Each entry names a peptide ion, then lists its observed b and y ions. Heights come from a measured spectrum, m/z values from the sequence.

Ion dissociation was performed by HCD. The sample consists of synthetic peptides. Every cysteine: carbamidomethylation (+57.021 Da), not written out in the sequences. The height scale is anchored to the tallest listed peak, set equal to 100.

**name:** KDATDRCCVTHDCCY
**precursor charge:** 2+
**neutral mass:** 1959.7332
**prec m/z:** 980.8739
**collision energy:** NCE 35
m/e & Intensity & ion \\
244.1292 & 8 & b2 \\
315.1663 & 6 & b3 \\
342.1118 & 53 & y2 \\
502.1425 & 35 & y3 \\
531.2409 & 20 & b5 \\
604.2634 & 5 & b10++ \\
672.7928 & 31 & b11++ \\
687.3420 & 12 & b6 \\
730.3063 & 100 & b12++ \\
754.2283 & 68 & y5 \\
810.3216 & 44 & b13++ \\
847.3727 & 6 & b7 \\
855.2760 & 36 & y6 \\
859.3129 & 52 & y13++ \\
890.3369 & 22 & b14++ \\
916.8264 & 12 & y14++ \\
954.3444 & 6 & y7 \\
1007.4033 & 9 & b8 \\
1106.4717 & 39 & b9 \\
1207.5194 & 27 & b10 \\
1344.5784 & 12 & b11 \\
1430.5068 & 7 & y10 \\
1459.6052 & 9 & b12 \\

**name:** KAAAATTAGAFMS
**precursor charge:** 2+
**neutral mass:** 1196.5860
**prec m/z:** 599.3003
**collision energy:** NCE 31
m/e & Intensity & ion \\
106.0499 & 4 & y1 \\
200.1394 & 1 & b2 \\
237.0903 & 44 & y2 \\
271.1765 & 3 & b3 \\
342.2136 & 5 & b4 \\
343.6952 & 2 & b8++ \\
372.2060 & 14 & b9++ \\
384.1588 & 4 & y3 \\
407.7245 & 20 & b10++ \\
413.2507 & 8 & b5 \\
481.2587 & 4 & b11++ \\
514.2984 & 4 & b6 \\
546.7789 & 1 & b12++ \\
615.3461 & 5 & b7 \\
686.3832 & 7 & b8 \\
743.4046 & 21 & b9 \\
814.4418 & 100 & b10 \\
961.5101 & 95 & b11 \\
1092.5507 & 2 & b12 \\

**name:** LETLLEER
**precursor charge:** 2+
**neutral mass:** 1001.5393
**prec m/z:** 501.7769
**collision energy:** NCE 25
m/e & Intensity & ion \\
175.1190 & 3 & y1 \\
243.1339 & 53 & b2 \\
304.1616 & 8 & y2 \\
330.1898 & 1 & y5++ \\
344.1816 & 13 & b3 \\
380.7136 & 4 & y6++ \\
433.2041 & 17 & y3 \\
457.2657 & 4 & b4 \\
546.2882 & 36 & y4 \\
659.3723 & 21 & y5 \\
760.4199 & 100 & y6 \\
889.4625 & 13 & y7 \\

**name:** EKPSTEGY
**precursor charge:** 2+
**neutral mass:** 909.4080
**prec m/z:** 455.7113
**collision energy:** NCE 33
m/e & Intensity & ion \\
182.0812 & 100 & y1 \\
239.1026 & 57 & y2 \\
258.1448 & 9 & b2 \\
368.1452 & 1 & y3 \\
442.2296 & 2 & b4 \\
469.1929 & 3 & y4 \\
543.2773 & 3 & b5 \\
556.2249 & 1 & y5 \\
653.2777 & 19 & y6 \\
672.3199 & 4 & b6 \\
729.3414 & 4 & b7 \\
781.3727 & 3 & y7 \\

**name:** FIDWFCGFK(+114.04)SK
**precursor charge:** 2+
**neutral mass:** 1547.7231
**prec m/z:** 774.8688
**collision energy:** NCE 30
m/e & Intensity & ion \\
147.1128 & 5 & y1 \\
234.1448 & 16 & y2 \\
261.1598 & 27 & b2 \\
376.1867 & 63 & b3 \\
476.2827 & 22 & y3 \\
494.2395 & 6 & y7++ \\
562.2660 & 14 & b4 \\
587.2791 & 10 & y8++ \\
623.3511 & 10 & y4 \\
644.7926 & 9 & y9++ \\
680.3726 & 45 & y5 \\
701.3347 & 6 & y10++ \\
709.3344 & 7 & b5 \\
840.4033 & 85 & y6 \\
869.3651 & 2 & b6 \\
987.4717 & 100 & y7 \\
1073.4550 & 2 & b8 \\
1173.5510 & 38 & y8 \\
1288.5779 & 88 & y9 \\
1315.5929 & 2 & b9 \\
1401.6620 & 2 & y10 \\

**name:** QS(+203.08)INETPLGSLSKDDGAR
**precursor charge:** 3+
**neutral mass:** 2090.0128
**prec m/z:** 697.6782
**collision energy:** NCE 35
m/e & Intensity & ion \\
175.1190 & 12 & y1 \\
303.1775 & 64 & y3 \\
331.1668 & 2 & y6++ \\
374.6828 & 4 & y7++ \\
418.2045 & 33 & y4 \\
431.2249 & 1 & y8++ \\
474.7409 & 1 & y9++ \\
503.2516 & 18 & y10++ \\
533.2314 & 21 & y5 \\
559.7936 & 13 & y11++ \\
608.3200 & 98 & y12++ \\
658.8439 & 30 & y13++ \\
661.3264 & 13 & y6 \\
723.3652 & 6 & y14++ \\
748.3584 & 41 & y7 \\
780.3867 & 12 & y15++ \\
836.9286 & 6 & y16++ \\
837.4150 & 4 & b14++ \\
861.4424 & 19 & y8 \\
948.4745 & 16 & y9 \\
1005.4960 & 51 & y10 \\
1118.5801 & 14 & y11 \\
1215.6328 & 100 & y12 \\
1316.6804 & 18 & y13 \\
1445.7230 & 6 & y14 \\
1559.7660 & 11 & y15 \\
1672.8501 & 1 & y16 \\